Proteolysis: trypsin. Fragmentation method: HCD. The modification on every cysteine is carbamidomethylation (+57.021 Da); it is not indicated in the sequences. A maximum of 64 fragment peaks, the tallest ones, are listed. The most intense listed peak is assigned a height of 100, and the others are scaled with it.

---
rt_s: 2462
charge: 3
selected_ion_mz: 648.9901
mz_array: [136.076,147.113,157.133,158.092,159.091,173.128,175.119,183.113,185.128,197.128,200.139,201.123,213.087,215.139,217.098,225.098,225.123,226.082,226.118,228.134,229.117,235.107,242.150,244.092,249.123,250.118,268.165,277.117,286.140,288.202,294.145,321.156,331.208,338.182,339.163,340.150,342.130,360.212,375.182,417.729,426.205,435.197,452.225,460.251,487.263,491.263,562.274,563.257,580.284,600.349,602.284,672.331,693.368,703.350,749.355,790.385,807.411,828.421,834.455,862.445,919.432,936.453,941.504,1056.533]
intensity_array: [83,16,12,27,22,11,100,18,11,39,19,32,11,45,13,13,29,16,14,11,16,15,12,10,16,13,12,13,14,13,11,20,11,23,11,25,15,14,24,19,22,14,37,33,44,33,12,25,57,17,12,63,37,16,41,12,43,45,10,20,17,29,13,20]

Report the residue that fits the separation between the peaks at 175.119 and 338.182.
For a gap of 163.063, the match is tyrosine (Y), with residue mass 163.063.

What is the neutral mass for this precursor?
1943.948 Da, i.e. (m/z − 1.00728) × 3.

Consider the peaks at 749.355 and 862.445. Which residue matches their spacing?
The gap amounts to 113.090; the matching residue is leucine or isoleucine (L/I) at residue mass 113.084.

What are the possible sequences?
FDKRSDLFENLQNYR [secure, 99%]

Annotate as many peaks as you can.
y1 at 175.119, imm. Y at 136.076, y4 at 580.284, internal-DKRS at 487.263, y6 at 807.411, b6 at 749.355, y5 at 693.368, y3 at 452.225, internal-DL-CO at 201.123, y7 at 936.453, y1-NH3 at 158.092, y4-NH3 at 563.257, b6 2+ at 375.182, y2 at 338.182, b7 at 862.445, y2-NH3 at 321.156, internal-NL-CO at 200.139, y7-NH3 at 919.432, internal-FE-CO at 249.123, internal-DL at 229.117, internal-EN-H2O at 226.082, a2 at 235.107, y3-NH3 at 435.197, internal-FE at 277.117, y6-NH3 at 790.385, internal-LQ at 242.150, y4-H2O at 562.274, internal-NL at 228.134, internal-EN at 244.092
Looks chimeric with: EIDIGVPDEVGR/2 at m/z 649.83, with y3 at 331.208, y4 at 460.251, y6 at 672.331, y8 at 828.421, y9 at 941.504, y10 at 1056.533